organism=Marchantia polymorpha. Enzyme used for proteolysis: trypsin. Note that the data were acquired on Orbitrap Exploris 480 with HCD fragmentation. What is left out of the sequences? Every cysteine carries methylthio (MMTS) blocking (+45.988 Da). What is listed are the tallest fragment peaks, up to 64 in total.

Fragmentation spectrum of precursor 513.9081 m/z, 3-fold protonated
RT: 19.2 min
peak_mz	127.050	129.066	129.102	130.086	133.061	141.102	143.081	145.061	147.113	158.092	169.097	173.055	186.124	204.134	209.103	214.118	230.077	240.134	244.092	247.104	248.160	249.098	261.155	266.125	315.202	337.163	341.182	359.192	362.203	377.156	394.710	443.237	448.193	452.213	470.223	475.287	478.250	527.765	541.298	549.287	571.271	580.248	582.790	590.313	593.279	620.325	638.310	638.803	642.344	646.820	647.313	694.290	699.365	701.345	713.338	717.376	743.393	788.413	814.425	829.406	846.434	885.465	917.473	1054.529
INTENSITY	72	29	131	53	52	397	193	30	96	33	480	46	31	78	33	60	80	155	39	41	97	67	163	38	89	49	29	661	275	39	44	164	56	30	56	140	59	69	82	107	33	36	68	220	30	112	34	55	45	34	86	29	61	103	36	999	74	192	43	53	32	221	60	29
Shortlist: {"GGDQQHAQQN(deam)LTGGK": "99%"}
Formula: C61H98N22O25
Calculated mass: 1538.7073 Da
Share of listed intensity explained: 27%
Backbone bonds with an ion: 11 of 14
Measured neutral mass: 1538.702 Da
Stretches of unproven order: none
Fragment ions: 129.102: y1-H2O; 130.086: y1-NH3; 147.113: y1; 186.124: y2-H2O; 204.134: y2; 230.077: b3; 261.155: y3; 337.163: internal QHA; 362.203: y4; 475.287: y5; 527.765: y10(2+); 582.790: y11-H2O(2+); 590.313: y6; 646.820: y12-H2O(2+); 647.313: y12-NH3(2+); 694.290: b7; 701.345: y7-NH3; 713.338: y13(2+); 829.406: y8-NH3; 846.434: y8; 917.473: y9; 1054.529: y10